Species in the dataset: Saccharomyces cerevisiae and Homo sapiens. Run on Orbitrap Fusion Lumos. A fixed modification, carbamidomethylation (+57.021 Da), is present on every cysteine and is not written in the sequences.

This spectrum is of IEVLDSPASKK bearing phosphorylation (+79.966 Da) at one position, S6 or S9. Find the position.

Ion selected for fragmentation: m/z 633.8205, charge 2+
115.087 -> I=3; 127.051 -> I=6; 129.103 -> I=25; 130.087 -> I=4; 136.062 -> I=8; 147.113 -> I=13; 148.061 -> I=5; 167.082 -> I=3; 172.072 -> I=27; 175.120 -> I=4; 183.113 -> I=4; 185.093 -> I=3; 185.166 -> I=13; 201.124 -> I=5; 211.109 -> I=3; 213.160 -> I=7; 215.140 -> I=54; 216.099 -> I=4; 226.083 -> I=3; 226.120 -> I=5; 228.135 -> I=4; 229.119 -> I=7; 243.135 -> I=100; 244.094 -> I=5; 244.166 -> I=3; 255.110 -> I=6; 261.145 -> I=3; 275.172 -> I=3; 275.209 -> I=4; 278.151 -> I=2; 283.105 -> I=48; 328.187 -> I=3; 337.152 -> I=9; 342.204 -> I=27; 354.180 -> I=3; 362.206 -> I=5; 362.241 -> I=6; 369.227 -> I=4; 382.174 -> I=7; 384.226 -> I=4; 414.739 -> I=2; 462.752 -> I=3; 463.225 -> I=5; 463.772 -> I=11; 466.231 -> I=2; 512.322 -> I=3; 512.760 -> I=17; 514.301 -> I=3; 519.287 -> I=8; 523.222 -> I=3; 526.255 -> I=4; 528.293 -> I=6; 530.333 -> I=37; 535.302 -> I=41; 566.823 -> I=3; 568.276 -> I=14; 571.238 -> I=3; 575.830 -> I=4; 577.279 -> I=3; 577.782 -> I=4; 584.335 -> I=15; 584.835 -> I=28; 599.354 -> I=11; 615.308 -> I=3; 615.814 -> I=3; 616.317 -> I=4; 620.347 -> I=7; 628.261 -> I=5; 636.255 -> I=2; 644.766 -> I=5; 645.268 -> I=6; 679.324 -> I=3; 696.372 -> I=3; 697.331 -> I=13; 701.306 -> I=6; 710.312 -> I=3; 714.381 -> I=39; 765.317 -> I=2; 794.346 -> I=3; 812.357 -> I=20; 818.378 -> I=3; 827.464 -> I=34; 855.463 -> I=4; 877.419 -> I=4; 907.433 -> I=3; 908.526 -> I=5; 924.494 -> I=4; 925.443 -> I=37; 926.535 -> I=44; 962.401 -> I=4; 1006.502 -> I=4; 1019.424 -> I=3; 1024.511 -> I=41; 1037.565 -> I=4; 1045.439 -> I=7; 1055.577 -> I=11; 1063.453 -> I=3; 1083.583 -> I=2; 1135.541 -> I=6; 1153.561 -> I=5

Modified at S6: IEVLDS(ph)PASKK. S6, not S9, is consistent with y3 at 362.241 and y5 at 530.333.

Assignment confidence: 0.99
Marked peaks: {"b2": 243.135, "a2": 215.140, "y9-98": 926.535, "y9": 1024.511, "y7-98": 714.381, "y8": 925.443, "y5": 530.333, "y8-98": 827.464, "p-98^2": 584.835, "b3": 342.204, "y1-18": 129.103, "y7": 812.357, "y9^2": 512.760, "y10-18^2": 568.276, "y6": 697.331, "int VL-28": 185.166, "y1": 147.113, "y6-98": 599.354, "y9-98^2": 463.772, "y10-98": 1055.577, "int VL": 213.160, "int EV": 229.119, "y3": 362.241, "y10-18": 1135.541, "y10-98^2": 528.293, "int EV-28": 201.124, "y8^2": 463.225, "y10": 1153.561, "int PASK": 384.226, "y2": 275.209, "y9-18": 1006.502, "y1-17": 130.087, "y10^2 isotope": 577.782, "y8-18": 907.433, "int EV-18": 211.109, "y5-18": 512.322, "y10^2": 577.279, "y7-18": 794.346, "int VLD": 328.187, "y6-18": 679.324}